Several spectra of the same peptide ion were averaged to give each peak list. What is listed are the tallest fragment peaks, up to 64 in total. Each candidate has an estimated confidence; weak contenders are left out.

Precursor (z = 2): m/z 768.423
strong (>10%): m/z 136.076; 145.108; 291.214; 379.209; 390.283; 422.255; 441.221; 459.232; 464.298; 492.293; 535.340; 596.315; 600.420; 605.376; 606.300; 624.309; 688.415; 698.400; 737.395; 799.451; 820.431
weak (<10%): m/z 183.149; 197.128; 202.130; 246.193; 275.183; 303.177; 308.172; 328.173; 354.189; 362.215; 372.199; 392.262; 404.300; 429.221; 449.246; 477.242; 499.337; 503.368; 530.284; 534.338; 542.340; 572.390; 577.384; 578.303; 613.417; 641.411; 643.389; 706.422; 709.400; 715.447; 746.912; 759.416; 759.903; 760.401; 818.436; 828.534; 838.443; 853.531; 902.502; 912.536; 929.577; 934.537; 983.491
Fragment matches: y1 291.214, y2 422.255, y3 535.340, y4 698.400, y5 799.451, y6 912.536, b1 202.130, b2 303.177, b4 477.242, b5 624.309, b6 737.395, b7 838.443, b3-H2O 372.199, b4-H2O 459.232, b5-H2O 606.300, b7-H2O 820.431, b8-H2O 983.491, a2 275.183, a3 362.215, a4 449.246, a5 596.315, a6 709.400, precursor-H2O++ 759.416, precursor-NH3++ 759.903, imm(Y) 136.076, tag ion 145.108, precursor-NH3++ isotope 760.401
Peptide matches:
#1 [+144.1021]-GTSSFITYLMK[+144.1021] | 99%
Elemental formula: C65[13C]6H114N14[15N]2O19S; Theoretical neutral mass: 1534.8309 Da; Source protein: Folate transporter 2 (PF3D7_1116500, Q8IIK1); Position in protein: 398-408; Protein's organism: Plasmodium falciparum

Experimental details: Sample origin: Plasmodium falciparum. MS2 fragmentation method: HCD.